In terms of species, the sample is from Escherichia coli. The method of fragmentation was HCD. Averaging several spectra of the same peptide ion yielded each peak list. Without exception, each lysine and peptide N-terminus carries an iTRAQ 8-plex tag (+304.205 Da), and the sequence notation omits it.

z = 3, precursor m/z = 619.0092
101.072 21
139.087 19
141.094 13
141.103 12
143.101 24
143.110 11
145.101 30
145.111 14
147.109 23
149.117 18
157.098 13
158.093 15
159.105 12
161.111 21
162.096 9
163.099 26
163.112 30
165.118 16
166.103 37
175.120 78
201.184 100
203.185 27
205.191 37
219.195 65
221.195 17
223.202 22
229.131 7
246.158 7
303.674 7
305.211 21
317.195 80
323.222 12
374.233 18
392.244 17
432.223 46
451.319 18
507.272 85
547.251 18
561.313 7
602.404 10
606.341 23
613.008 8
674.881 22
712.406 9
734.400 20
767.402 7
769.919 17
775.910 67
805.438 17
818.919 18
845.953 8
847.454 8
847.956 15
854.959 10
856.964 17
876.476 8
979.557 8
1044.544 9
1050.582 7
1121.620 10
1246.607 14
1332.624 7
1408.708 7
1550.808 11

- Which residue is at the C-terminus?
  Arginine, R.

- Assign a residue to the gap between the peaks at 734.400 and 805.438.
  The distance between the peaks is 71.038, which fits the residue mass of alanine (A), 71.037.

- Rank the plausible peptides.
  SDVQAAKDDAAR
Estimated confidence: 99%
Alternatives: none

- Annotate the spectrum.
  * 507.272 = b_2
* 317.195 = y_3
* 175.120 = y_1
* 432.223 = y_4
* 606.341 = b_3
* 674.881 = y_10^2
* 101.072 = imm Q
* 305.211 = intact tag
* 734.400 = b_4
* 547.251 = y_5
* 805.438 = b_5
* 392.244 = b_1
* 769.919 = b_9^2
* 158.093 = y_1-NH3
* 1121.620 = y_8
* 712.406 = b_8^2
* 979.557 = y_6
* 613.008 = parent-H2O^3
* 876.476 = b_6
* 229.131 = y_2-NH3
* 1050.582 = y_7
* 246.158 = y_2
* 561.313 = y_8^2

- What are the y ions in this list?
  y1, y2, y3, y4, y5, y6, y7, y8 and y10.

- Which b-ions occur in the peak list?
  b1, b2, b3, b4, b5, b6, b8 and b9.

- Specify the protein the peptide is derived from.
  Major outer membrane lipoprotein Lpp (lpp, P69776), residues 53 to 64.